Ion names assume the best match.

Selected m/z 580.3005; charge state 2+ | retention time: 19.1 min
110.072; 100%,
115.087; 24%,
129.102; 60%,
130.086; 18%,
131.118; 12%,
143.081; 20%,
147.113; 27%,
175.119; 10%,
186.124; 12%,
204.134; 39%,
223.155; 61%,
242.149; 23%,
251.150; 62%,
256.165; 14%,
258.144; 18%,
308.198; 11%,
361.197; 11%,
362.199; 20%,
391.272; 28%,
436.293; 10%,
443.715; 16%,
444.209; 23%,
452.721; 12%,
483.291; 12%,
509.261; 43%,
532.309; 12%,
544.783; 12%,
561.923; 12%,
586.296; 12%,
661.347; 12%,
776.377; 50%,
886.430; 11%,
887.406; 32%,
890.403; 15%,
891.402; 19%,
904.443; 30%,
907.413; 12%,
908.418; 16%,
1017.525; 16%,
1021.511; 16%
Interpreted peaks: a2+ 115.087; y1-H2O+ 129.102; y1-NH3+ 130.086; b2+ 143.081; y1+ 147.113; internal LQ 242.149; b3+ 256.165; y2-NH3+ 258.144; y7-H2O++ 443.715; y7-NH3++ 444.209; y7++ 452.721; y8++ 509.261; y4+ 532.309; y9++ 544.783; y5+ 661.347; y6+ 776.377; y7-H2O+ 886.430; y7-NH3+ 887.406; y7+ 904.443; y8+ 1017.525
Potential peptides:
  AALQDEKEQK: 99%
PTMs: none
Formula: C48H82N14O19
Error: -1.4 ppm
Share of listed intensity explained: 49%
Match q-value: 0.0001
From protein: Cytochrome P450 4B1 (Cyp4b1, Q64462)
Protein positions: 266-275
Species: Mus musculus
Measured neutral mass: 1158.586 Da
Stretches of unproven order: K7-Q9

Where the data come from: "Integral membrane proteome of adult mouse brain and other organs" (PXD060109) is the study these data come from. The sample analysed here came from Mus musculus. Conditions of this sample: genotype: wild type; material: kidney; extract: integral membrane fraction (carbonate-extracted); time: adult. Digestion of the proteins employed trypsin.